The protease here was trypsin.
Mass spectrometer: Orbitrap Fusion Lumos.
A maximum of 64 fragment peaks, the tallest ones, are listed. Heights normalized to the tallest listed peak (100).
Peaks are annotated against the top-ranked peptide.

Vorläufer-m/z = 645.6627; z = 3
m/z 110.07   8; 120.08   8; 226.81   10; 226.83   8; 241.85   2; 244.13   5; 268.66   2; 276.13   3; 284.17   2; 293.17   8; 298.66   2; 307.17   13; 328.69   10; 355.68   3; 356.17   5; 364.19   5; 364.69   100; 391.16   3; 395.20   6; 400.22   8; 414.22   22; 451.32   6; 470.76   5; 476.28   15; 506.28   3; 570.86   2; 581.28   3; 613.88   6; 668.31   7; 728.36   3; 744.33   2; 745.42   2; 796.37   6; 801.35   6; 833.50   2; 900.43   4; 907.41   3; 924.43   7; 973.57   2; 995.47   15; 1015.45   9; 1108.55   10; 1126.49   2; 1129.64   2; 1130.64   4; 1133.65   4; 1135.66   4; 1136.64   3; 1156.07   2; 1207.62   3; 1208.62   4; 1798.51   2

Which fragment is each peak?
110.07 imm. H
298.66 b3-NH3++
307.17 b3++
355.68 b4-H2O++
356.17 b4-NH3++
364.69 b4++
414.22 b5++
470.76 b6++
476.28 b2
506.28 b7++
581.28 y4
668.31 y5
728.36 b4
796.37 y6
907.41 y7-NH3
924.43 y7
995.47 y8
1108.55 y9
1207.62 y10
1208.62 y10 isotope

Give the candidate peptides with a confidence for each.
[+304.2071]-GNHDVLAQQSGWYR
Estimated confidence: 98%